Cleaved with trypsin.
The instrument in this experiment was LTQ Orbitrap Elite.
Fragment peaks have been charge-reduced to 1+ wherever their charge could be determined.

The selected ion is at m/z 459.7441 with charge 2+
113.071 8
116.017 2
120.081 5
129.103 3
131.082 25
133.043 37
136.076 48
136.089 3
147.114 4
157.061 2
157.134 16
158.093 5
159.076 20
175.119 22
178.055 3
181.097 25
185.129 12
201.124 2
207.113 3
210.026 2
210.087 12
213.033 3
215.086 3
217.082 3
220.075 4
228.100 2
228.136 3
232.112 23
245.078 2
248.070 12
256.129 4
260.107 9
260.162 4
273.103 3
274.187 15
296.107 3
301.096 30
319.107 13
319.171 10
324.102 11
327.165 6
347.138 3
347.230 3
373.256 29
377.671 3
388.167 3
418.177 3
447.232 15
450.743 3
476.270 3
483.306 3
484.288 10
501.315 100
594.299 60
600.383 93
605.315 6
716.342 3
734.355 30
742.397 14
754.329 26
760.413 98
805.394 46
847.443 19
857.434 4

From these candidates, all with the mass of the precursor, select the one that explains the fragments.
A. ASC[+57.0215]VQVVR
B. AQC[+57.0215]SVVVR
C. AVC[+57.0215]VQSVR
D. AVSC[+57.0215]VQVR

A, namely ASC[+57.0215]VQVVR.

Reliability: 0.99
Peak labels: 131.082 is a2, 133.043 is Imm-C(cam), 158.093 is y1-NH3, 159.076 is b2, 175.119 is y1, 220.075 is internal SC[+57.0215]-CO, 228.136 is internal VQ, 232.112 is internal C[+57.0215]V-CO, 248.070 is internal SC[+57.0215], 260.107 is internal C[+57.0215]V, 274.187 is y2, 301.096 is b3-H2O, 319.107 is b3, 347.138 is internal SC[+57.0215]V, 373.256 is y3, 388.167 is internal C[+57.0215]VQ, 418.177 is b4, 450.743 is p-H2O²⁺, 483.306 is y4-H2O, 484.288 is y4-NH3, 501.315 is y4, 600.383 is y5, 760.413 is y6, 847.443 is y7